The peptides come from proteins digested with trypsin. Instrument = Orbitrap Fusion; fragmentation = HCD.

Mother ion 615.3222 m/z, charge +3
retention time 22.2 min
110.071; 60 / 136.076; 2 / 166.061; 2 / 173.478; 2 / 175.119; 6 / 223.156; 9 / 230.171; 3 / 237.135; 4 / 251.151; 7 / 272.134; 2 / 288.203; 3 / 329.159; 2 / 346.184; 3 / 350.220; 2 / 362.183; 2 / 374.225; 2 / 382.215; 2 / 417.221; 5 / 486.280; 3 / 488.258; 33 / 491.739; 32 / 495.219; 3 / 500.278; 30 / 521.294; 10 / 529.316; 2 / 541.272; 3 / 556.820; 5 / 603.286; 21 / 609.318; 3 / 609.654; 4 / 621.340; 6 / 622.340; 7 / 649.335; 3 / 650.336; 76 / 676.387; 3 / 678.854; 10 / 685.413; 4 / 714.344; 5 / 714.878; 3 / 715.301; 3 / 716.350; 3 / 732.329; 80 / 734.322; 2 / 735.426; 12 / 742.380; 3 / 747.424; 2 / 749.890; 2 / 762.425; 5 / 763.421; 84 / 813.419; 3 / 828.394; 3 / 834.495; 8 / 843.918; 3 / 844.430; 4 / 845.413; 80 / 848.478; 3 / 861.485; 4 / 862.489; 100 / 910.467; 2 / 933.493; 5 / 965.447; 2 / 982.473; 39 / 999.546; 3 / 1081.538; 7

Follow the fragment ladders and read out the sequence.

The uncharged mass of the precursor at m/z 615.3222 (3+) is 1842.945 Da.

y ions in order from the C-terminus, measured from water plus a proton (19.018):
y1 175.119: +156.101 = R
y3 346.184: +171.065 = possibly G + N (order not shown)
y4 417.221: +71.037 = A
y5 488.258: +71.037 = A
y6 603.286: +115.028 = D
y7 732.329: +129.043 = E
y8 845.413: +113.084 = L/I
y9 982.473: +137.060 = H
y10 1081.538: +99.065 = V
The last y ion falls 762.41 short of MH+, which corresponds to an unread stretch

b series (read from the N-terminus; start 1.007, a proton):
b2 374.225: +373.218 = possibly G + S, after taking off the terminal +229.16 (order not shown)
b3 521.294: +147.069 = F
b4 650.336: +129.042 = E
b5 763.421: +113.085 = L/I
b6 862.489: +99.068 = V
b7 999.546: +137.057 = H

Combined: [gap 373.218]FELVHLEDAA[gap 171.065]R. These steps give only the mass of each gap. I and L are not distinguished.

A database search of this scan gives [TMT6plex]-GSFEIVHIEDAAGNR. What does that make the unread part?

373.218: [TMT6plex]-GS, 373.216 by calculation
171.065: GN, 171.064 by calculation
Peptide mass: 1842.943 Da (calculated).

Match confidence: 99%
Ion assignments: 110.071 -> immonium H | 175.119 -> y(1) | 223.156 -> internal-HI-CO | 230.171 -> whole tag | 237.135 -> internal-VH | 251.151 -> internal-HI | 272.134 -> y(2)-NH3 | 329.159 -> y(3)-NH3 | 346.184 -> y(3) | 350.220 -> internal-IVH | 374.225 -> b(2) | 417.221 -> y(4) | 488.258 -> y(5) | 491.739 -> y(9) 2+ | 495.219 -> internal-HIED | 500.278 -> b(7) 2+ | 521.294 -> b(3) | 541.272 -> y(10) 2+ | 556.820 -> b(8) 2+ | 603.286 -> y(6) | 609.318 -> precursor-H2O 3+ | 609.654 -> precursor-H2O 3+ isotope | 621.340 -> b(9) 2+ | 622.340 -> a(4) | 650.336 -> b(4) | 678.854 -> b(10) 2+ | 715.301 -> y(7)-NH3 | 732.329 -> y(7) | 735.426 -> a(5) | 749.890 -> b(12) 2+ | 763.421 -> b(5) | 828.394 -> y(8)-NH3 | 834.495 -> a(6) | 845.413 -> y(8) | 862.489 -> b(6) | 965.447 -> y(9)-NH3 | 982.473 -> y(9) | 999.546 -> b(7) | 1081.538 -> y(10)